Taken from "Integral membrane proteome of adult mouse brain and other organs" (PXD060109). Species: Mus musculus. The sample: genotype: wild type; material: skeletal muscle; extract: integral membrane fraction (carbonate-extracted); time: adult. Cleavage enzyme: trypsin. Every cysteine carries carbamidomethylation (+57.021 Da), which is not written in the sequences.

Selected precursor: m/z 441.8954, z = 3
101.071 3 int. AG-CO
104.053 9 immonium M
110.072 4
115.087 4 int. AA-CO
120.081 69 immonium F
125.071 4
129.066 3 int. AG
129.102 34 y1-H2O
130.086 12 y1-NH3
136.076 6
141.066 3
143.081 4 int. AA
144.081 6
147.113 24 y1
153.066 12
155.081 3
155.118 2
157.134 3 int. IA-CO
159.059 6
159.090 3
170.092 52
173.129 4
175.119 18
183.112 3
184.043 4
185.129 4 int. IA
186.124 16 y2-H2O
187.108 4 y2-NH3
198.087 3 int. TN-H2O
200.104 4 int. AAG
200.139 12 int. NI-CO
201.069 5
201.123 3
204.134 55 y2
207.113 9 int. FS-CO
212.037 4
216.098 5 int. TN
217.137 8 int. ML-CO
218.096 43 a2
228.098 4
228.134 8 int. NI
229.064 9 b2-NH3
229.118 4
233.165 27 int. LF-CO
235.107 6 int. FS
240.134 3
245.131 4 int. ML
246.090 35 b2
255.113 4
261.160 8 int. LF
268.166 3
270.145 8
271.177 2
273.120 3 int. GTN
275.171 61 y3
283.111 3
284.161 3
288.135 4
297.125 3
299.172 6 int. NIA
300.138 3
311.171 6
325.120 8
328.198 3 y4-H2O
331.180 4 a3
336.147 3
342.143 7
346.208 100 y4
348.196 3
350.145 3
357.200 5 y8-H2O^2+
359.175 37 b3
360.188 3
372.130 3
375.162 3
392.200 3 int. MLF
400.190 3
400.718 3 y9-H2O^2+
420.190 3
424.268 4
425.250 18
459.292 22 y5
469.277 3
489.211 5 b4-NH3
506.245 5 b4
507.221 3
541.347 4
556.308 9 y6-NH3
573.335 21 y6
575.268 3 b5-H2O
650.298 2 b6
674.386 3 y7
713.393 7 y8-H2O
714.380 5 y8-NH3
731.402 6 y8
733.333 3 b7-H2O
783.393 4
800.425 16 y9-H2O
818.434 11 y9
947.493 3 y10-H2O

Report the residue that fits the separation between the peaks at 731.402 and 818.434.
A gap of 87.032 fits serine (S), residue mass 87.032.

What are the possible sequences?
NMLFSGTNIAAGK
Chance of being right: 99%

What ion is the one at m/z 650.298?
Ion b6 is the peak at m/z 650.298: the first 6 residues (NMLFSG), charge 1+.